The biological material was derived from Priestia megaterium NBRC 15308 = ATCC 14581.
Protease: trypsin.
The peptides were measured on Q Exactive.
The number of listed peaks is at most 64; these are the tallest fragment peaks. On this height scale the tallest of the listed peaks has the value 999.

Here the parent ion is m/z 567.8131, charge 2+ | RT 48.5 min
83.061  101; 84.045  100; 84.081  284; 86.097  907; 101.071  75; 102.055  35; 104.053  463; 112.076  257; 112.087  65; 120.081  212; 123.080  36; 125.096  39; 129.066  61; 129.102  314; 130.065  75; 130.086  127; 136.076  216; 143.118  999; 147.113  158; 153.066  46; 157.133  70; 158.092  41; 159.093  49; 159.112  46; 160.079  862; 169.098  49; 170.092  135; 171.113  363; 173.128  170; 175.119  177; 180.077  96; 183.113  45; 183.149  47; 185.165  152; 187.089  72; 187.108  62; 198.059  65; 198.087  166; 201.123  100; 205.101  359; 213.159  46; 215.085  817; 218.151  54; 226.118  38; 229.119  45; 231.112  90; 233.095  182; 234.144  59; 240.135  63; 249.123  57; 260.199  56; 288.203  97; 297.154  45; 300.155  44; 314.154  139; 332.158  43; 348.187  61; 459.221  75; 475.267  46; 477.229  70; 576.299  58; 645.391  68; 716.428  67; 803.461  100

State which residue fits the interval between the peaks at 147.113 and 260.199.
It works out to 113.086, which fits leucine or isoleucine (L/I) (residue mass 113.084).

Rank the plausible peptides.
* MTVSAANSLLK: very high

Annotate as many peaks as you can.
y1 147.113; y2 260.199; y6 645.391; y7 716.428; y8 803.461; b2 233.095; y1-H2O 129.102; y1-NH3 130.086; b2-H2O 215.085; b3-H2O 314.154; a2 205.101; imm(K-NH3) 84.081; imm(L/I) 86.097; imm(M) 104.053

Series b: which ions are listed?
b2.